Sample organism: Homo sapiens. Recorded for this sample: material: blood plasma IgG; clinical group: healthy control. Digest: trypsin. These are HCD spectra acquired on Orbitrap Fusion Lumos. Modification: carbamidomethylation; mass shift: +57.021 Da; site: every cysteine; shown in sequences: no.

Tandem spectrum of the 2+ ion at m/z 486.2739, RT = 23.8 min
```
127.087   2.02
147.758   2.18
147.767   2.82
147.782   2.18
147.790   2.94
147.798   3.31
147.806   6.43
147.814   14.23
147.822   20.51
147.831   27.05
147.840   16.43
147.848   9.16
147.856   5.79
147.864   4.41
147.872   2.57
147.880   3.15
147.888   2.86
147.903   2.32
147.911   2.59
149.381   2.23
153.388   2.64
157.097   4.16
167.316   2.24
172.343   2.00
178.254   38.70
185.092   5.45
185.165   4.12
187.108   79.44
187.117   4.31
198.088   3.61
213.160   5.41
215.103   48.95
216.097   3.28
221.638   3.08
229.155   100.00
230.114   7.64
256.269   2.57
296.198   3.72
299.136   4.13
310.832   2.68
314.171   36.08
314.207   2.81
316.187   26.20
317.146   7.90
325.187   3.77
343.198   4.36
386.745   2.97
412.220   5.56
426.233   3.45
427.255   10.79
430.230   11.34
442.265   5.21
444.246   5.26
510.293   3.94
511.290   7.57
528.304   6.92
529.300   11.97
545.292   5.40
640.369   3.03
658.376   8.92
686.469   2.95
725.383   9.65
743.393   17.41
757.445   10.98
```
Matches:
1. LTVEVDAPK	very low, 30%
Neutral mass: 970.533 Da
Fragment matches: y4 = 430.230, y5 = 529.300, b3 = 314.207, y4-H2O = 412.220, y5-H2O = 511.290, b3-H2O = 296.198